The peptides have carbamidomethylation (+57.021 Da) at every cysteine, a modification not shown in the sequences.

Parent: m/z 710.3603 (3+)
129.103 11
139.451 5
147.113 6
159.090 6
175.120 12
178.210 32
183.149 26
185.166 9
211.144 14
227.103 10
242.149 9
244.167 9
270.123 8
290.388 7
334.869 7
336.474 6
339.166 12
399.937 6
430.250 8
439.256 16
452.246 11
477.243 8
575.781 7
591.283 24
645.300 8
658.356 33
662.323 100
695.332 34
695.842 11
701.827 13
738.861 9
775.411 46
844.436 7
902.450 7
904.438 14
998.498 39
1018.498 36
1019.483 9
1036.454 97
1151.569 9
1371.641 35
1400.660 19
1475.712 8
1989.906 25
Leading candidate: KVW(ox)LDPNEINEIANTNSR
Confidence: 65%
Next best: something unlisted 35%
Observed mass: 2128.059 Da
Assigned peaks: imm(W) 159.090, y1 175.120, b2-NH3 211.144, b3 430.250, y4 477.243, y5 591.283, y6-NH3 645.300, b5 658.356, y6 662.323, y7 775.411, y8 904.438, b8 998.498, y9 1018.498

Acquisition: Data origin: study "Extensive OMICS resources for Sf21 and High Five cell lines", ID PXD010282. Organisms in this study: Spodoptera frugiperda and Trichoplusia ni. Sample details: strain: High Five; material: cells; extract: tryptic peptides, high pH reversed-phase prefractionated; method: MaxQuant Andromeda peak list, HCD FTMS. Proteolysis was carried out with trypsin. These are deconvoluted peaks, so an ion of higher charge, the precursor included, can appear at its 1+ m/z.